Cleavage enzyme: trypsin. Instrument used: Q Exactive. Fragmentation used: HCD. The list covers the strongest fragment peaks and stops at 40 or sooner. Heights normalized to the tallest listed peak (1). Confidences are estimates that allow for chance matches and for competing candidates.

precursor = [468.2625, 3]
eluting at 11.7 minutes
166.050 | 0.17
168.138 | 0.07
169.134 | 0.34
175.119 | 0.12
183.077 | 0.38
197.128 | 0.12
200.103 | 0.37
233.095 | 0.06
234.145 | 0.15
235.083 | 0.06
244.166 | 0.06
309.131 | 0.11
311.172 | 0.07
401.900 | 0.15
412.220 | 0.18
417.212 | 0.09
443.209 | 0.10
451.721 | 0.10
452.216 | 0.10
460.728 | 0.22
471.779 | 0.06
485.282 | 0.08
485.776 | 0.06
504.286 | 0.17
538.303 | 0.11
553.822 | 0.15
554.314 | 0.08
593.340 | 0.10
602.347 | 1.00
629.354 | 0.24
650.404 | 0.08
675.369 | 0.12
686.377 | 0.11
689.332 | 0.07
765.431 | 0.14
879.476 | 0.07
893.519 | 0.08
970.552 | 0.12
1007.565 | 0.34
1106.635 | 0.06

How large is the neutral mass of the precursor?
First m/z − 1.00728, then × 3: 1401.766 Da.

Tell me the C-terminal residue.
Lysine, i.e. K.

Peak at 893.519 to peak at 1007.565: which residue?
The gap comes to 114.046. The residue that fits is asparagine (N), residue mass 114.043.

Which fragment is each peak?
m/z 234.15: y2
m/z 650.40: y5
m/z 765.43: y6
m/z 893.52: y7
m/z 1007.57: y8
m/z 504.29: y8++
m/z 1106.64: y9
m/z 553.82: y9++
m/z 602.35: y10++
m/z 401.90: y10+++
m/z 200.10: b2
m/z 593.34: y10-H2O++
m/z 183.08: b2-NH3
m/z 311.17: b6-NH3++
m/z 169.13: int. PV-CO
m/z 197.13: int. PV

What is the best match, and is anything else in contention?
#1 AQPVNKDRFISK	90%